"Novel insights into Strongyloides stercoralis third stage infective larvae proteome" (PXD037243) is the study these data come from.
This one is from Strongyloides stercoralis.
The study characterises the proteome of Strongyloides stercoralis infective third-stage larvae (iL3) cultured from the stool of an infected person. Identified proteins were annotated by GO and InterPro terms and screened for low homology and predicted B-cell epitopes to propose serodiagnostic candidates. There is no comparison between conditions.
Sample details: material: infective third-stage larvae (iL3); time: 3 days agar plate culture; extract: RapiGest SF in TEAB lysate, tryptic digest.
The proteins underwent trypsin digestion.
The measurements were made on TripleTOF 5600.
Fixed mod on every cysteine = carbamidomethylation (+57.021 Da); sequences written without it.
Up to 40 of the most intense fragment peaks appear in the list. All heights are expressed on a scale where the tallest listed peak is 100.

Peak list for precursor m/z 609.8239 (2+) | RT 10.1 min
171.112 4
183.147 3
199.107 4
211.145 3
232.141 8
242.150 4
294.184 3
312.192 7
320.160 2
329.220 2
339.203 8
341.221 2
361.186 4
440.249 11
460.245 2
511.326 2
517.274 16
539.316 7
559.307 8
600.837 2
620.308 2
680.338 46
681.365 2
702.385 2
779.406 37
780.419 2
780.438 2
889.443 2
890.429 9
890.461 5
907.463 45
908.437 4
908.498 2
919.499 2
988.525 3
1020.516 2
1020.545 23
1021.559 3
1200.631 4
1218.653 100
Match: TPIQVYGVEGR, high, 90%
Modified residues: none; Precursor error: -5.9 ppm; Bond coverage: 9 of 10; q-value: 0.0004
Annotated peaks: 232.141 (y2) | 361.186 (y3) | 460.245 (y4) | 517.274 (y5) | 680.338 (y6) | 779.406 (y7) | 907.463 (y8) | 1020.545 (y9) | 559.307 (y10²⁺) | 199.107 (b2) | 312.192 (b3) | 440.249 (b4) | 539.316 (b5) | 702.385 (b6) | 889.443 (y8-H2O) | 890.429 (y8-NH3) | 294.184 (b3-H2O) | 171.112 (a2) | 511.326 (a5) | 1218.653 (precursor) | 211.145 (int. PI) | 242.150 (int. IQ) | 320.160 (int. VYG) | 339.203 (int. PIQ) | 341.221 (int. IQV)